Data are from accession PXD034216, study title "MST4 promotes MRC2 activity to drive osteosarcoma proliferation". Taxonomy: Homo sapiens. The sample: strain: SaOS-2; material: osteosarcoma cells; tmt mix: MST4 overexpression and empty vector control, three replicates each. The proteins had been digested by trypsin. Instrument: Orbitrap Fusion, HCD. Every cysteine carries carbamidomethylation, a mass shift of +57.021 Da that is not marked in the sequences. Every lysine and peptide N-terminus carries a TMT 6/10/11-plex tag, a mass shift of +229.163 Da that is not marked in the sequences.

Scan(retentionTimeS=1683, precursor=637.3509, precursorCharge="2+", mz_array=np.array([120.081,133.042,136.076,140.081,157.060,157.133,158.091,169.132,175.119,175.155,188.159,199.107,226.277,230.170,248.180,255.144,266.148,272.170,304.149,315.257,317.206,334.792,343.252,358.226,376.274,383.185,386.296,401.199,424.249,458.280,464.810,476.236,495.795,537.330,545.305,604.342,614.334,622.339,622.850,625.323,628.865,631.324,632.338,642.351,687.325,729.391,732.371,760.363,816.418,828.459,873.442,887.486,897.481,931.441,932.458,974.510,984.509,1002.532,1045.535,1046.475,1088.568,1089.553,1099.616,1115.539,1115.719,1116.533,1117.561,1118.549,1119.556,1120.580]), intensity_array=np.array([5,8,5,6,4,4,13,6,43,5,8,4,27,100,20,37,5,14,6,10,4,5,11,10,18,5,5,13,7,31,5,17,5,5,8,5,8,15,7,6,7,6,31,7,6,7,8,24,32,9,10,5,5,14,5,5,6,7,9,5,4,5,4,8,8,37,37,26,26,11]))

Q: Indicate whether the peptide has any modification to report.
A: No modification to report.

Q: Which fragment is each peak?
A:
ion	m/z
y1 +R	175.119
y2 +P	272.170
y6	642.351
y8 +SS	816.418
y9 +D	931.441
b1 +L	343.252
b2 +D	458.280
b3 +S	545.305
b4 +S	632.338
b5 +P	729.391
b6 +V	828.459
b8 +SS	1002.532
y1-NH3	158.091
y2-NH3	255.144
y6-NH3	625.323
b4-H2O	614.334
b7-H2O	897.481
b8-H2O	984.509
a1	315.257
a4	604.342
tag ion	230.170

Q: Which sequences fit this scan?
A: LDSSPVSSPR (very strong)

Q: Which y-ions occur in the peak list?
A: y1, y2, y6, y8 and y9.